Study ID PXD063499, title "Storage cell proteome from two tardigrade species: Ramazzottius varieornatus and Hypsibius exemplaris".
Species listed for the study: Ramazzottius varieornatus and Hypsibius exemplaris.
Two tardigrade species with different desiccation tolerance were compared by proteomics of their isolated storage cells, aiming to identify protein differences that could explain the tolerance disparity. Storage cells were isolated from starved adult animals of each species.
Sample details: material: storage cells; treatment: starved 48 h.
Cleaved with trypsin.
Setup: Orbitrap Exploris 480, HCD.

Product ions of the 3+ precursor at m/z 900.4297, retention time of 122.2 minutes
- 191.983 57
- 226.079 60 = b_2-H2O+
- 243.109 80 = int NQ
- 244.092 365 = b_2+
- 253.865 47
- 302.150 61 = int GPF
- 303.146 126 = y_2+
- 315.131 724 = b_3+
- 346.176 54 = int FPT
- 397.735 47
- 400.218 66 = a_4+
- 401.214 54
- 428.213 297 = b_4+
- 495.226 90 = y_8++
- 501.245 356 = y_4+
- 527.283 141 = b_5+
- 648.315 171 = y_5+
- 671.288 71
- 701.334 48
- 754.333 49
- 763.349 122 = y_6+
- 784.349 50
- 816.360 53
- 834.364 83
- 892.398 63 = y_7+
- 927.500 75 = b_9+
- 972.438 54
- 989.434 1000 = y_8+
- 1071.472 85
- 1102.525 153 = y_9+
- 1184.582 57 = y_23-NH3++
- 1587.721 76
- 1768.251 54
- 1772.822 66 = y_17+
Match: DQALVGPFVGEGGGANQLPEDFPTFH
Confidence: strong, 90%
Lower-ranked matches: -
Molecular formula: C122H175N31O39 | Calculated monoisotopic mass: 2698.2663 Da | Precursor error: +0.3 ppm | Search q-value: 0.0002 | Measured neutral mass: 2698.267 Da